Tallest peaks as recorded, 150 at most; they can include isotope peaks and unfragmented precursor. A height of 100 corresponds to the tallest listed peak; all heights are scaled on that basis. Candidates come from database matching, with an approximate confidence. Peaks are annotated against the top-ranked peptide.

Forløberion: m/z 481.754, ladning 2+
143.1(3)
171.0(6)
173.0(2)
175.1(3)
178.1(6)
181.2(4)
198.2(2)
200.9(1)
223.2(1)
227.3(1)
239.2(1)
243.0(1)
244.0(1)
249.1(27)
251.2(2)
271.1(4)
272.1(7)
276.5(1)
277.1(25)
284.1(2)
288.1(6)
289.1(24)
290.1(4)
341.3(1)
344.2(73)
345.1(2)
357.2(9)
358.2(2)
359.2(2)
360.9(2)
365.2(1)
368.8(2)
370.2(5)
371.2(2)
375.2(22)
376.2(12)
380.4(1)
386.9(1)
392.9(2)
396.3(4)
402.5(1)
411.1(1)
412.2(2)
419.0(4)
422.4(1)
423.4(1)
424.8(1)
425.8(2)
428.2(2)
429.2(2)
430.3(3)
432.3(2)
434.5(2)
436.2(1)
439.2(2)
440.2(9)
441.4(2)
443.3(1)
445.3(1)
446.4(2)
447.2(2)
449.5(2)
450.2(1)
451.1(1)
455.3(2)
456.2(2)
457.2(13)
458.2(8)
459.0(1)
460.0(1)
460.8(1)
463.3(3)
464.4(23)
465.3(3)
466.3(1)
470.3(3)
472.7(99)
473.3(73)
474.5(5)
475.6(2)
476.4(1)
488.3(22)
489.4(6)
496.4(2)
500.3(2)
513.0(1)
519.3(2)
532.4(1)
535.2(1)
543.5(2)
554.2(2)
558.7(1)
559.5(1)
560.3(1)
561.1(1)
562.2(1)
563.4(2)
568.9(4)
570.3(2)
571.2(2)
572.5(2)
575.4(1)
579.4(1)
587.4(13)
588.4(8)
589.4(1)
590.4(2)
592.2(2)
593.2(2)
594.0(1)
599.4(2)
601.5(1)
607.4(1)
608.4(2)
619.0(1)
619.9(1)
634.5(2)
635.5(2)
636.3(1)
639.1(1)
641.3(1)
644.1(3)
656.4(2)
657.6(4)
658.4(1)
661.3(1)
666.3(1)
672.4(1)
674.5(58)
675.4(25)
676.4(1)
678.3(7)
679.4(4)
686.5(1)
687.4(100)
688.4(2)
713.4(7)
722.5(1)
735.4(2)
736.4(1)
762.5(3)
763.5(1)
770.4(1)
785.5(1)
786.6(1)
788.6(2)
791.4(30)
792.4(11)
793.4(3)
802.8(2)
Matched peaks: prec-H2O(2+) (472.7), y(6) (674.5), b(2) (289.1), y(3) (375.2), y(4) (488.3), b(4)-H2O (457.2), y(5) (587.4), b(3) (376.2), y(3)-H2O (357.2), b(2)-NH3 (272.1), y(4) M+1 (489.4), y(1) (175.1), y(4)-H2O (470.3), y(6)-H2O (656.4)
Peptide call: C(cam)QSVLSIR (high, 99%)
Modifications: carbamidomethylation on C1
Chemical formula: C39H71N13O13S

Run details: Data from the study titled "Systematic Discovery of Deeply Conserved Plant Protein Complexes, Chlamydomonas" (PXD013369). This one is from Chlamydomonas reinhardtii. Conditions of this sample: run type: fraction series; strain: UTEX 2337 (cell wall-less); material: whole cells; extract: nuclear extract (CelLytic PN kit); method: size exclusion fractionation (BioSep-SEC-s4000), Orbitrap Fusion; fraction: 34. Cleaved with trypsin. The fragment scans are low resolution (about ±0.5 m/z).